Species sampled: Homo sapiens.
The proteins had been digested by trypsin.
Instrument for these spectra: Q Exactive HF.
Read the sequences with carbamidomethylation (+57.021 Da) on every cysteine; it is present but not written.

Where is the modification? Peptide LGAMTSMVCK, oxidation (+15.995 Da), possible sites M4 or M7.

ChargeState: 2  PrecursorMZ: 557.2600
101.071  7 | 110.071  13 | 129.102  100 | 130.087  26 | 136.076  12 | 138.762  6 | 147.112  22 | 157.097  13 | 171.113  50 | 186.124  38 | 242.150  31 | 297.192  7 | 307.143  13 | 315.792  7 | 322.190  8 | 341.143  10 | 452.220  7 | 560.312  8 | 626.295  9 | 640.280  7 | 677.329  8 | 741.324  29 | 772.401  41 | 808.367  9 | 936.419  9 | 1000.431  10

The residue carrying it is M7: LGAMTSM(ox)VCK. The assignment to M7 agrees with y5 at 640.280 and y6 at 741.324, while the assignment to M4 does not.

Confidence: 99%
Ion assignments: y1-18 129.102 | b2 171.113 | b3 242.150 | y6 741.324 | y1-17 130.087 | y1 147.112 | y2 307.143 | y9 1000.431 | y7-64 808.367 | y6-64 677.329 | y5 640.280